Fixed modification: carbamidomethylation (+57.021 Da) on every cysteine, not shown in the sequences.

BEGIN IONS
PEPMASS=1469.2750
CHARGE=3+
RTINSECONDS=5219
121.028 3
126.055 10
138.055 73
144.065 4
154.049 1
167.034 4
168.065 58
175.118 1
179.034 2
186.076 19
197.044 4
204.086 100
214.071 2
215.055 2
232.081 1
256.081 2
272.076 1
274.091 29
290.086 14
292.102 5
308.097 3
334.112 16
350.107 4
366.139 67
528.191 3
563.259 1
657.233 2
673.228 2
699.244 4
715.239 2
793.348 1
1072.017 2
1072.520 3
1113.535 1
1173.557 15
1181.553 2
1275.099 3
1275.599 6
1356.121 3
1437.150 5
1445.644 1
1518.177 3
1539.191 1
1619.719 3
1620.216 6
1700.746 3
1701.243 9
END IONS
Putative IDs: none found
Measured neutral mass: 4404.803 Da

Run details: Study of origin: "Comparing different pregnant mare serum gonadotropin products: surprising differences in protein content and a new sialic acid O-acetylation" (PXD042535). This one is from Equus caballus. The study compares the protein composition and the site-specific N-glycosylation of four commercial pregnant mare serum gonadotropin (equine chorionic gonadotropin) products by proteomics. Each product is one run, analysed for protein identification and glycopeptides. Sample details: material: pregnant mare serum gonadotropin product; product: company D. Digest: trypsin. Instrument = Q Exactive.